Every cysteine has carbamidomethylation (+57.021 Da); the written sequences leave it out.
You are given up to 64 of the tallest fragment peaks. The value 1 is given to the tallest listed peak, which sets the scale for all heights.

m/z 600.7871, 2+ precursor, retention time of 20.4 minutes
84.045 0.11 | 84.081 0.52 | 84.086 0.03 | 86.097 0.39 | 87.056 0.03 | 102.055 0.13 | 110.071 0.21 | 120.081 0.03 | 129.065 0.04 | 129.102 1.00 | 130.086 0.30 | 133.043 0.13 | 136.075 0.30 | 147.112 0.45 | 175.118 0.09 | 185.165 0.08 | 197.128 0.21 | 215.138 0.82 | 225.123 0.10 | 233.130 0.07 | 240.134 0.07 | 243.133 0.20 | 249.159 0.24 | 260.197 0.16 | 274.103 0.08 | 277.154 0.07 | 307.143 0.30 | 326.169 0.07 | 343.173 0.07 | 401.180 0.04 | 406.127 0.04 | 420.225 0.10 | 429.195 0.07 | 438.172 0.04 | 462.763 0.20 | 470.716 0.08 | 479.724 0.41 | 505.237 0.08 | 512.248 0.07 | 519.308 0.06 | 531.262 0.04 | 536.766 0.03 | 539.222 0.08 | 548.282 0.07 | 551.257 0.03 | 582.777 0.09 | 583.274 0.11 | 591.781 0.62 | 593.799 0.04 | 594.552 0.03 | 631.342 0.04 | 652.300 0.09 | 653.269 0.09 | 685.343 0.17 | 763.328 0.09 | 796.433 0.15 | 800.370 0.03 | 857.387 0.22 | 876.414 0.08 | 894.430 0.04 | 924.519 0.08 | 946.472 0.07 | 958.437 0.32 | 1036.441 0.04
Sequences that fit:
1. ELTGDHQLCK - firm, 99%
Chemical formula: C49H81N15O18S
Theoretical neutral mass: 1199.5605 Da
Mass error: -0.7 ppm
Explained intensity: 72%
Backbone bonds with an ion: 8 of 9
Species: Homo sapiens
Measured neutral mass: 1199.560 Da
Marked peaks: {"129.102": "y1-18", "215.138": "a2", "591.781": "p-18^2", "84.081": "immonium K-17", "147.112": "y1", "479.724": "y8^2", "86.097": "immonium L/I", "958.437": "y8", "307.143": "y2", "130.086": "y1-17", "857.387": "y7", "110.071": "immonium H", "243.133": "b2", "685.343": "y5", "102.055": "a1", "133.043": "immonium C(cam)", "84.045": "immonium E-18", "225.123": "b2-18", "420.225": "y3", "763.328": "b7-18", "274.103": "internal-TGD", "470.716": "y8-18^2", "876.414": "b8-18", "326.169": "b3-18", "548.282": "y4", "429.195": "y7^2", "343.173": "y5^2", "1036.441": "b9-18", "531.262": "y4-17", "894.430": "b8", "438.172": "internal-GDHQ", "800.370": "y6"}

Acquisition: The origin of the sample is Homo sapiens. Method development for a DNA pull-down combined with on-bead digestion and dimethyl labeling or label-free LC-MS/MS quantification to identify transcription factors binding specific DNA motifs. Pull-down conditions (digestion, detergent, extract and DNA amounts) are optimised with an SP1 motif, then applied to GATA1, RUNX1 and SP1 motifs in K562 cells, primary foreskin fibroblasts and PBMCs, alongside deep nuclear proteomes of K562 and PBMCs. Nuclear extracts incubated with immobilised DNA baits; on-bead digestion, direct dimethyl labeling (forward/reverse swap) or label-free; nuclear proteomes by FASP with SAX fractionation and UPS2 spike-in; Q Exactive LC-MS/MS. Experimental condition: strain: K562; treatment: none (nuclear proteome); extract: nuclear extract, FASP digest; method: label-free, SAX fractionation; fraction: SAX pH 8. Fragment ions were generated by HCD.